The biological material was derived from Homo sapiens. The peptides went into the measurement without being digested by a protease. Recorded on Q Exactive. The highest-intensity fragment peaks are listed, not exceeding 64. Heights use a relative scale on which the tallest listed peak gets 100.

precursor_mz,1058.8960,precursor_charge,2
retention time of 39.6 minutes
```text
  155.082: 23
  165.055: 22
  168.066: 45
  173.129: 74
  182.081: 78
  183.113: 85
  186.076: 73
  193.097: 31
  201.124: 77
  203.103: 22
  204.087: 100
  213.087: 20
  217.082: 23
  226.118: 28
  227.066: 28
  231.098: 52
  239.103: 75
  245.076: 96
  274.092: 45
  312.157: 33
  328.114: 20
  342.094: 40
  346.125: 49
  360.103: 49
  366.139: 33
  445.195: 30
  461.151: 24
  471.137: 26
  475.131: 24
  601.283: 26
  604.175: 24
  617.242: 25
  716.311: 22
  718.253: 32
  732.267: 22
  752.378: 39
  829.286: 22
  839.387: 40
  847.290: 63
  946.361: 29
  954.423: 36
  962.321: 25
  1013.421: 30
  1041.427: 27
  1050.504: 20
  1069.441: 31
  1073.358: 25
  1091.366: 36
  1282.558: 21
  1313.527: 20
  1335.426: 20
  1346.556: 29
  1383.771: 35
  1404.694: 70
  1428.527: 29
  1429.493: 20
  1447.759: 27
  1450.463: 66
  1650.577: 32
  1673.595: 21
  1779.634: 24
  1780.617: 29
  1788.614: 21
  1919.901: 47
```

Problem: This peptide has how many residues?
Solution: Its length is 18 residues.

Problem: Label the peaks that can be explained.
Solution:
m/z 182.081: y1+
m/z 239.103: y2+
m/z 839.387: y7+
m/z 954.423: y8+
m/z 1069.441: y9+
m/z 1313.527: y11+
m/z 1428.527: y12+
m/z 201.124: b2+
m/z 445.195: b4+
m/z 1650.577: b14+
m/z 1779.634: b15+
m/z 183.113: b2-H2O+
m/z 312.157: b3-H2O+
m/z 173.129: a2+
m/z 328.114: TED-H2O internal
m/z 342.094: EDD-H2O internal
m/z 346.125: TED internal
m/z 360.103: EDD internal
m/z 461.151: TEDD internal
m/z 475.131: DDED internal

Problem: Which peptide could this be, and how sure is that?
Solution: VTEDDEDEDDDKEDEVGY
Conf.: 99%